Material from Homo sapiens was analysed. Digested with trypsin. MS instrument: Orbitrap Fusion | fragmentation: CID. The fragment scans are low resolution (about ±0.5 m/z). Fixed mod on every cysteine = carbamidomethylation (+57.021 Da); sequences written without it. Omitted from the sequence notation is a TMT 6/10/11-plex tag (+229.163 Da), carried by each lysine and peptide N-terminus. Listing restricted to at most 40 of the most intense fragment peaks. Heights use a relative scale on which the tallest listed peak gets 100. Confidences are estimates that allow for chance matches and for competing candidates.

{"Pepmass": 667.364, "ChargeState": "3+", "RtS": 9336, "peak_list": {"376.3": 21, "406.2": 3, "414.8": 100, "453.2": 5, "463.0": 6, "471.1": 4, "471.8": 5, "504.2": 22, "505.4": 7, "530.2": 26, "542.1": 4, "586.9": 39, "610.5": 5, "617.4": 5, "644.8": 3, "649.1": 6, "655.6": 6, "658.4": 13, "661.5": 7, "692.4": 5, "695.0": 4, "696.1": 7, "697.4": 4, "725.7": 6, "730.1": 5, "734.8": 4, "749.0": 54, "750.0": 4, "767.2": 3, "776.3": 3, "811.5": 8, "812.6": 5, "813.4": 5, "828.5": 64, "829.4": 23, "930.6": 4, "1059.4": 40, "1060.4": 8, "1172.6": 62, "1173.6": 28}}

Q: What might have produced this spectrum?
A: GFFADYEIPNLQK
Assignment confidence: 90%
Alternative assignments: nothing close

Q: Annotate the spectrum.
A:
y1: 376.3
a2: 406.2
y5²⁺: 414.8
y6²⁺: 471.8
y2: 504.2
y2 13C: 505.4
b7²⁺: 530.2
b8²⁺: 586.9
b10²⁺: 692.4
b11²⁺: 749.0
b5: 767.2
y5-NH3: 811.5
y5-NH3 13C: 812.6
y5: 828.5
y5 13C: 829.4
b7: 1059.4
b7 13C: 1060.4
b8: 1172.6
b8 13C: 1173.6

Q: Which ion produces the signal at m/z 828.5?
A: Ion y5 is the peak at m/z 828.5: the last 5 residues (PNLQK), charge 1+.

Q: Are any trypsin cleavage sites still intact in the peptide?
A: No missed sites.